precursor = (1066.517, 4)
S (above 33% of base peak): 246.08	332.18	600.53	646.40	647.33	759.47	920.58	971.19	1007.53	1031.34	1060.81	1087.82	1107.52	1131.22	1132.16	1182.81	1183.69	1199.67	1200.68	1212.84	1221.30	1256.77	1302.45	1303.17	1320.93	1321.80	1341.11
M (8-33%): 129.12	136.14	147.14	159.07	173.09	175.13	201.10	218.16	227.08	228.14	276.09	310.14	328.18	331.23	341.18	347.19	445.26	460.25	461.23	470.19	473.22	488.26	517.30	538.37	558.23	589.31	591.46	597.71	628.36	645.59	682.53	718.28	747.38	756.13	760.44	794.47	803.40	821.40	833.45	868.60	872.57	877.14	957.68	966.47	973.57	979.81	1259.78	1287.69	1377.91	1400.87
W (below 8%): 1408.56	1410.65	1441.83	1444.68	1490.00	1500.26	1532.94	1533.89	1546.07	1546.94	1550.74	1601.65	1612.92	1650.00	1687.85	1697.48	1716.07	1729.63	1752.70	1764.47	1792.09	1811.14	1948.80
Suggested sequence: TGSIEDDPEYKQFLESYSLEEEKTSASPETLLGEIEAK
Estimated probability: 90%
Monoisotopic mass: 4262.0166 Da; Bonds covered: 25 of 37; Order not fixed by the main ion series: T1-G2, P8-Y10, K11-Q12, E21-S27, P28-E29, E34-I35
Assignments:
147.14	y1
218.16	y2
347.19	y3
589.31	y5
646.40	y6
759.47	y7
872.57	y8
973.57	y9
1199.67	y11
600.53	y11++
966.47	y18++
1031.34	y19++
1087.82	y20++
1131.22	y21++
1212.84	y22++
1320.93	y24++
1182.81	y31+++
1221.30	y32+++
1302.45	y34+++
159.07	b2
246.08	b3
488.26	b5
718.28	b7
1107.52	b10
682.53	b12++
756.13	b13++
877.14	b15++
920.58	b16++
1532.94	b27++
129.12	y1-H2O
201.10	y2-NH3
628.36	y6-H2O
1441.83	y26-H2O++
228.14	b3-H2O
341.18	b4-H2O
470.19	b5-H2O
331.23	a4
460.25	y4 or a5
136.14	Imm-Y
647.33	y6 13C
760.44	y7 13C
1200.68	y11 13C

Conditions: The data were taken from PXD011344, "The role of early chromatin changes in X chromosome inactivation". Derived from Mus musculus. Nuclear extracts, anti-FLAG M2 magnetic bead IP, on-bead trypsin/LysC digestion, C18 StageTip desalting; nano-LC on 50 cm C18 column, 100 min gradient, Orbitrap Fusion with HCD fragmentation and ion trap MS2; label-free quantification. Sample details: strain: TX1072 female embryonic stem cell line or derived clone; material: embryonic stem cell nuclear extract; extract: anti-FLAG immunoprecipitation, on-bead digest. Peptides were produced with trypsin as the protease. Setup: Orbitrap Fusion, HCD. Expect fragment mass errors of up to 0.5 m/z.